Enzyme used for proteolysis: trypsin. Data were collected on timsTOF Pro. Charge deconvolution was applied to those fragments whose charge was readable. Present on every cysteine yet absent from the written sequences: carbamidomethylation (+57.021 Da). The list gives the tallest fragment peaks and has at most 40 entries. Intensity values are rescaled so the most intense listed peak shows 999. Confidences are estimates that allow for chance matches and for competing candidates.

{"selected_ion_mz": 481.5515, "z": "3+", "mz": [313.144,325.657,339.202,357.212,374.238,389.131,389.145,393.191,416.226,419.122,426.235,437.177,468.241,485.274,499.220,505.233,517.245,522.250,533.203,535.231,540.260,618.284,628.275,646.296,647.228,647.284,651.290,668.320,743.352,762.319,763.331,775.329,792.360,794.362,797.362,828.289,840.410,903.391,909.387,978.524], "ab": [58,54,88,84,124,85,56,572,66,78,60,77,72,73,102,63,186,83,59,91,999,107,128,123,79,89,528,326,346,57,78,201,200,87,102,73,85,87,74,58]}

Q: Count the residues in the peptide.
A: The peptide has 11 residues.

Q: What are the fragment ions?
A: 393.191 = y3; 540.260 = y4; 668.320 = y5; 797.362 = y6; 357.212 = b3; 517.245 = b4; 646.296 = b5; 775.329 = b6; 903.391 = b7; 522.250 = y4-H2O; 651.290 = y5-NH3; 325.657 = y5-H2O²⁺; 909.387 = y7-NH3; 339.202 = b3-H2O; 628.275 = b5-H2O; 419.122 = internal CEE

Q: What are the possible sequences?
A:
1. KDLCEEQFMSR, 0.99

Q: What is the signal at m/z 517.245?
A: Peak at m/z 517.245, assigned b4: the first 4 residues (KDLC), charge 1+.

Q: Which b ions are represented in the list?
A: b3, b4, b5, b6 and b7.

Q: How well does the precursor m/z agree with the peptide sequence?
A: Calculation gives m/z 481.5516, hence an error of -0.2 ppm.